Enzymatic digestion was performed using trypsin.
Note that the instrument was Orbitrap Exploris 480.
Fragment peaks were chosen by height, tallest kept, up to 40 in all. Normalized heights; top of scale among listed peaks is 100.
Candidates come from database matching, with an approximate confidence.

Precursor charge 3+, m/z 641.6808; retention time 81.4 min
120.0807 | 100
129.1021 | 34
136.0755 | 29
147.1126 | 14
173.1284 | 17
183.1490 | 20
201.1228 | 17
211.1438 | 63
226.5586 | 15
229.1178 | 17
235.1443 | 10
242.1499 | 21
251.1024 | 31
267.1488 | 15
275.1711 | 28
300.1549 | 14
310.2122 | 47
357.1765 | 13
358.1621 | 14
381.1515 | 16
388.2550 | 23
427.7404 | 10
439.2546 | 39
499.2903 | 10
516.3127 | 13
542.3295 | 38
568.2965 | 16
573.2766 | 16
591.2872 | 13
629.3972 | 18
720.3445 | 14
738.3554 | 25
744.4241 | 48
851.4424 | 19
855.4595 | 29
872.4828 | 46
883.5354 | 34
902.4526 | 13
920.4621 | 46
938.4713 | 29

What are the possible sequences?
* EGGHPIFLSIQDIQLGAK (confident, 99%)

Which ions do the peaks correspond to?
[(120.0807, "Imm-F"), (211.1438, "internal PI"), (744.4241, "y7"), (872.4828, "y8"), (920.4621, "b9-H2O"), (129.1021, "y1-H2O"), (938.4713, "b9"), (855.4595, "y8-NH3"), (275.1711, "y3"), (738.3554, "b7"), (388.2550, "y4"), (242.1499, "internal IQ"), (183.1490, "internal PI-CO"), (851.4424, "b8"), (629.3972, "y6"), (229.1178, "internal DI"), (201.1228, "y2-NH3"), (573.2766, "b6-H2O"), (381.1515, "b4"), (720.3445, "b7-H2O"), (147.1126, "y1"), (357.1765, "internal IQD"), (516.3127, "y5"), (591.2872, "b6"), (499.2903, "y5-NH3"), (427.7404, "y8-H2O++")]

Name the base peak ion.
m/z 120.0807: Imm-F, the immonium ion of phenylalanine.

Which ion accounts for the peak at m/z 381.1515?
m/z 381.1515 = b4; the first 4 residues (EGGH), charge 1+.

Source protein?
Ornithine carbamoyltransferase (argF, H9UC34), residues 71 to 88.